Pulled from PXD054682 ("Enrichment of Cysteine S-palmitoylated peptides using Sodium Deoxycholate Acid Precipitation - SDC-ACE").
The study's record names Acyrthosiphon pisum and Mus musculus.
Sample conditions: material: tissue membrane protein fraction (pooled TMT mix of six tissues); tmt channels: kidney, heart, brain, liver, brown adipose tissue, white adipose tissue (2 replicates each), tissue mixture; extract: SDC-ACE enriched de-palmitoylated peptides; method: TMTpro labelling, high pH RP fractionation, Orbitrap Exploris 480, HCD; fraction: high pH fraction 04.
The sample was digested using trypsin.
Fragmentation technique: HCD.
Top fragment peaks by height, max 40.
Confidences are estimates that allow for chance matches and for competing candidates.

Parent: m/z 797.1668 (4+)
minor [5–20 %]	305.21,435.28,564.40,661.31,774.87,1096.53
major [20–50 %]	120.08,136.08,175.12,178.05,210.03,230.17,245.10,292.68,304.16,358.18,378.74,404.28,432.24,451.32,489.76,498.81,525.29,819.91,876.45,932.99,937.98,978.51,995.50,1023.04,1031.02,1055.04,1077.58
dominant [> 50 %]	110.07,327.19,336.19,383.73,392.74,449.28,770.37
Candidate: VK[+304.2071]DTDDVPM[+15.9949]ILVGNK[+304.2071]C[+57.0215]DLEDER, probability 0.80; alternatively VK[+304.2071]DTDDVP[+15.9949]MILVGNK[+304.2071]C[+57.0215]DLEDER, probability 0.10
From protein: Ras-related protein Rap-1b (Rap1b, Q99JI6) | Residues: 103-124 | Species: Mus musculus | Observed mass: 3184.638 Da
Peak identities under the best match:
- y(10)^2+, 770.37
- y(15)-CH4SO^2+, 1023.04
- y(11)^2+, 819.91
- y(2), 304.16
- b(7), 1077.58
- b(6), 978.51
- y(12)^2+, 876.45
- y(13)^2+, 932.99
- b(6)^2+, 489.76
- b(5)^2+, 432.24
- y(1), 175.12
- y(15)^2+, 1055.04
- PM[+15.9949]I internal, 358.18
- y(5), 661.31
- cleaved tag, 305.21